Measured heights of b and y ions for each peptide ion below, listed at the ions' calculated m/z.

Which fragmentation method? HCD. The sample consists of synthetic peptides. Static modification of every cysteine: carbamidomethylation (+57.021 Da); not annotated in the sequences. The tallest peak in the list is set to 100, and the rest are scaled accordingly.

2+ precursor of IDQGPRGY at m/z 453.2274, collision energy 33
* 792.363 | 100 y7
* 549.278 | 76 y5
* 677.337 | 75 y6
* 182.081 | 26 y1
* 492.257 | 17 y4
* 229.118 | 16 b2
* 339.172 | 6 y6^2
* 239.103 | 3 y2
* 395.204 | 2 y3
* 246.632 | 1 y4^2

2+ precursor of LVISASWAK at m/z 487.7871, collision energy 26
* 762.414 | 100 y7
* 213.160 | 39 b2
* 649.330 | 39 y6
* 562.298 | 10 y5
* 861.483 | 8 y8
* 381.711 | 6 y7^2
* 491.261 | 4 y4
* 218.150 | 2 y2
* 326.244 | 2 b3
* 404.229 | 2 y3

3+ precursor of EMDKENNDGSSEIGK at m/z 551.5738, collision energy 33
* 677.346 | 100 y7
* 204.134 | 81 y2
* 533.293 | 78 y5
* 317.218 | 57 y3
* 620.325 | 46 y6
* 696.815 | 31 y13^2
* 792.373 | 31 y8
* 147.113 | 29 y1
* 446.261 | 19 y4
* 639.302 | 10 y12^2
* 762.336 | 7 y14^2
* 906.416 | 6 y9
* 267.150 | 5 y5^2
* 261.090 | 3 b2
* 747.298 | 3 b6
* 1020.459 | 3 y10
* 1149.502 | 3 y11